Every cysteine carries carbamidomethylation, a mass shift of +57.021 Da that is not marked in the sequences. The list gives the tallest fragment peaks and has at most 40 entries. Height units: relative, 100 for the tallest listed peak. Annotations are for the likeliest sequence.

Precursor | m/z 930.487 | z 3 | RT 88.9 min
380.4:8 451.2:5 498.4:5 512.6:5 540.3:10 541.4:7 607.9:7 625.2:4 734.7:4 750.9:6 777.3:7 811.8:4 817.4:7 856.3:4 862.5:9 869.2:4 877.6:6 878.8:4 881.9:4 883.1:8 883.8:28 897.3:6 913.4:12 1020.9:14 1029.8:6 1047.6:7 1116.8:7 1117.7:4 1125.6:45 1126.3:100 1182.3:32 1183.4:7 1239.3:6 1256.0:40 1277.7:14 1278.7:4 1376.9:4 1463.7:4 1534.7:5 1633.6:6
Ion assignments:
* 540.3 = b5
* 750.9 = y21(3+)
* 817.4 = y16(2+)
* 913.4 = b8
* 1020.9 = y19(2+)
* 1116.8 = y21-18(2+)
* 1125.6 = y21(2+)
* 1182.3 = y22(2+)
* 1256.0 = y23(2+)
* 1277.7 = y12
* 1278.7 = y12 13C
* 1376.9 = y13
* 1463.7 = y14
* 1534.7 = y15
Best hit: AAHFLPLYQDVASVEEAASLATEKTK
Estimated probability: 90%
Modifications: none; Explained intensity: 43%; From protein: 6-phosphogluconolactonase (pgl, A0A2K9YXX6); Residues: 96-121; Precursor neutral mass: 2788.439 Da; Residues whose order the peaks leave open: A1-H3, P6-L7, Q9-D10, E15-K26

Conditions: Recorded for this sample: material: root nodule bacteroids. The digesting enzyme was trypsin. Acquisition details: instrument LTQ Orbitrap, fragmentation CID. Fragment masses are of low resolution, good to about 0.5 m/z.